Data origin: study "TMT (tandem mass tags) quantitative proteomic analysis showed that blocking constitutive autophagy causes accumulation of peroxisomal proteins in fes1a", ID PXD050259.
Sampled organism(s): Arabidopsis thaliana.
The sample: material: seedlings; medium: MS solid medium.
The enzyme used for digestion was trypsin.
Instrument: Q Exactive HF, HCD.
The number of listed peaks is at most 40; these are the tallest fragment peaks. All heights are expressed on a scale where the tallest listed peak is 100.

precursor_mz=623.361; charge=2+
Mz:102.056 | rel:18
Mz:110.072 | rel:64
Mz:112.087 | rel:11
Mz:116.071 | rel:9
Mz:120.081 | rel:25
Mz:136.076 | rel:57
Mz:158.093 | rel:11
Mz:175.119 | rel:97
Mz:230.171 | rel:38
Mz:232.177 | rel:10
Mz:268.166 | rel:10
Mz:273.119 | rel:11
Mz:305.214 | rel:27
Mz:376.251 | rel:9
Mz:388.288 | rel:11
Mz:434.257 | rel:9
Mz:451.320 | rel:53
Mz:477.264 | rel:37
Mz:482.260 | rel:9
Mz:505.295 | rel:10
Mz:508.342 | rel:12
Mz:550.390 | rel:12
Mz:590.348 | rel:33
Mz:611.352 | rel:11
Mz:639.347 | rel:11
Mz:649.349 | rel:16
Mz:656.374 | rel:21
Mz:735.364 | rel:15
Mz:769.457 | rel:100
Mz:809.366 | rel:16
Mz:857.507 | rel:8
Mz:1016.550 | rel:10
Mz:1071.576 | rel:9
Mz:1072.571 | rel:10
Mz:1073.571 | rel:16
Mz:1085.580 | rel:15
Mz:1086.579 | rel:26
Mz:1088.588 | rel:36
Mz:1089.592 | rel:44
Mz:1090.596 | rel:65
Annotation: 175.12 [y1 +R] | 656.37 [y6] | 769.46 [y7 +L] | 477.26 [b2 +[+304.2071]-GD] | 590.35 [b3 +L] | 857.51 [b6 +PIG] | 158.09 [y1-NH3] | 273.12 [y2-NH3] | 639.35 [y6-NH3] | 268.17 [int PIG] | 482.26 [int PIGVD] | 112.09 [imm(R-NH3)] | 305.21 [whole tag]
What it could be:
* [+304.2071]-GDLPIGVDR [high, 99%]
Modifications: a TMTpro tag on the N-terminus | Monoisotopic mass: 1244.7049 Da | Explained intensity: 38% | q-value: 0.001